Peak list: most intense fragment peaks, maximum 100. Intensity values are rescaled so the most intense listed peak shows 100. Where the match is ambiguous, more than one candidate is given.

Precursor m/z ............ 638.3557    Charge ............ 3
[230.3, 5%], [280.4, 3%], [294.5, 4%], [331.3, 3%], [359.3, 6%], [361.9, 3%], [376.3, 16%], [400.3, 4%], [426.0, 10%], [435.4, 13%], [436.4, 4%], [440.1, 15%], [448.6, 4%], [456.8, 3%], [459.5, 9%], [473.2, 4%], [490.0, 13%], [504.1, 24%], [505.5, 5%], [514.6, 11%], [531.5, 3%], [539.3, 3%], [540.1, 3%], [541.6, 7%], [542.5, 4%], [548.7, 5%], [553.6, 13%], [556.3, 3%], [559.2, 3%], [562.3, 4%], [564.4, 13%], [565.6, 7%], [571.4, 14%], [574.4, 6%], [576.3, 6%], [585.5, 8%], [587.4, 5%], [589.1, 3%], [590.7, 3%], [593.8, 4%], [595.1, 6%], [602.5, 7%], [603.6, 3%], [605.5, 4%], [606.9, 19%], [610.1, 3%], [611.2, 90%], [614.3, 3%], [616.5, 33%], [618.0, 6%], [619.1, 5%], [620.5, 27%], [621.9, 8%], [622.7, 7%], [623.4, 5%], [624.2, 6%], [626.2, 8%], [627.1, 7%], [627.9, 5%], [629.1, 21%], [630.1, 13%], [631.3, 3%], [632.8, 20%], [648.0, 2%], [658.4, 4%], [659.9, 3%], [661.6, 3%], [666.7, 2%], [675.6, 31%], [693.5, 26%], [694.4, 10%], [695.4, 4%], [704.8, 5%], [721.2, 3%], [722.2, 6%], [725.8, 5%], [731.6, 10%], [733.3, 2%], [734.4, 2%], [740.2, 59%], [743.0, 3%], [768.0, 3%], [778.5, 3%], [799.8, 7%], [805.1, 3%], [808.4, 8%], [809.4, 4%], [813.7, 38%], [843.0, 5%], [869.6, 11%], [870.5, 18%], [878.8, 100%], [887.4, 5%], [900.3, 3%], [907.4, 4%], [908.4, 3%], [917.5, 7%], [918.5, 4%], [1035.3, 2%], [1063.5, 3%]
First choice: (+229.16)-K(+229.16)YQQVDEEFLR
Confidence in the match: 99%
Formula: C81[13C]8H139N19[15N]2O25
Monoisotopic mass: 1912.0460 Da
Precursor error: -0.4 ppm
Matched intensity: 46%
Bonds covered: 8 of 10
Protein: Platelet-derived growth factor receptor beta (Pdgfrb, P05622)
Location: 968-978
Protein's organism: Mus musculus
Peak identities: y3 (435.4) | y4 (564.4) | y5 (693.5) | b1 (587.4) | b3 (878.8) | b3++ (440.1) | b4++ (504.1) | b5++ (553.6) | b6++ (611.2) | b7++ (675.6) | b8++ (740.2) | b9++ (813.7) | precursor-H2O+++ (632.8) | y3 isotope (436.4) | y5 isotope (694.4)

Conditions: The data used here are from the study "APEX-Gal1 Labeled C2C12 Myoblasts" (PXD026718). Organism: Mus musculus. Sample conditions: strain: C2C12; material: myoblast cells; treatment: APEX-galectin-1 proximity labeling; extract: streptavidin enrichment of biotinylated proteins. The digestion used trypsin. Spectra from Orbitrap Fusion, fragmentation method CID. Fragment m/z values are accurate only to about 0.5.